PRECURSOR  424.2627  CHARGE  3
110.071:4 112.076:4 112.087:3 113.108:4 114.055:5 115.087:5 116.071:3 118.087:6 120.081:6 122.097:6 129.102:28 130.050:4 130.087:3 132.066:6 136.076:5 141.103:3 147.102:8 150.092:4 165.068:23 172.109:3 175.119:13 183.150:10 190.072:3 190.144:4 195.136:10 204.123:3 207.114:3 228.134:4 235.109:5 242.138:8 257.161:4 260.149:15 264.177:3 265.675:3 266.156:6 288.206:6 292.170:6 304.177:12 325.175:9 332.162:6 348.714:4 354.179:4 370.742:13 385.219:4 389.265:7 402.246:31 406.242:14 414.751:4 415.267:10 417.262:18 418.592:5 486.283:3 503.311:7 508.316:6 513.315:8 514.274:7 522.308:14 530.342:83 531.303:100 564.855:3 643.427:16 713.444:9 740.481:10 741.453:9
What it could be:
* RFINPLKNLR: 0.99
Modifications: none
Precursor error: -0.6 ppm
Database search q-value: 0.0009
Measured neutral mass: 1269.766 Da
Order not shown by the fragments: R1-F2
Fragment assignments: 112.087: imm. R-NH3; 120.081: imm. F; 175.119: y1; 228.134: internal IN; 257.161: y4-NH3^2; 265.675: y4^2; 266.156: b4^2; 288.206: y2; 304.177: b2; 370.742: y6^2; 385.219: y3-NH3; 389.265: a3; 402.246: y3; 417.262: b3; 418.592: precursor-NH3^3; 503.311: a4; 513.315: y4-NH3; 514.274: b4-NH3; 530.342: y4; 531.303: b4; 643.427: y5; 740.481: y6

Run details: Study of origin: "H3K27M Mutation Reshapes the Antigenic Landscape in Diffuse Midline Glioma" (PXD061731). Sample origin: Homo sapiens. Enzyme: none (no digestion step). The instrument in this experiment was Orbitrap Exploris 480; ions were fragmented by HCD.